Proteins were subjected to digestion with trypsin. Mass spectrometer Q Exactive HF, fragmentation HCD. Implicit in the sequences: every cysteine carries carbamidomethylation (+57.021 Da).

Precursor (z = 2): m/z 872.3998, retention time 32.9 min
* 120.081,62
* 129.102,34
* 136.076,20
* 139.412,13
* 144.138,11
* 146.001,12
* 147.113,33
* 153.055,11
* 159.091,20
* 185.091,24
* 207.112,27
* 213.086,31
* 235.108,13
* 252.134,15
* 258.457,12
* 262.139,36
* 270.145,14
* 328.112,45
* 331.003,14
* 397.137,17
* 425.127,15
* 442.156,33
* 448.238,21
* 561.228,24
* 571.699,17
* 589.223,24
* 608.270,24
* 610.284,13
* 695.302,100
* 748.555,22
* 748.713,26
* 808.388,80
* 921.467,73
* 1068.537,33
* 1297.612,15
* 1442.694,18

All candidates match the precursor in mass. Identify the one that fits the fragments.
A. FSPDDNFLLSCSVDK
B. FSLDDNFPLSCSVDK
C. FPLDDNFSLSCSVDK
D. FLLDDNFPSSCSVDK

FSPDDNFLLSCSVDK, listed as A. Per candidate, the matched b and y ions number 10 for A, 7 for B, 6 for C and 5 for D.

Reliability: 0.99
Fragment ions: 147.113 [y1] | 262.139 [y2] | 448.238 [y4] | 608.270 [y5] | 695.302 [y6] | 808.388 [y7] | 921.467 [y8] | 1068.537 [y9] | 1297.612 [y11] | 235.108 [b2] | 129.102 [y1-H2O] | 207.112 [a2] | 185.091 [SP internal] | 213.086 [PD internal] | 328.112 [PDD internal] | 442.156 [PDDN internal] | 589.223 [PDDNF internal] | 120.081 [Imm-F]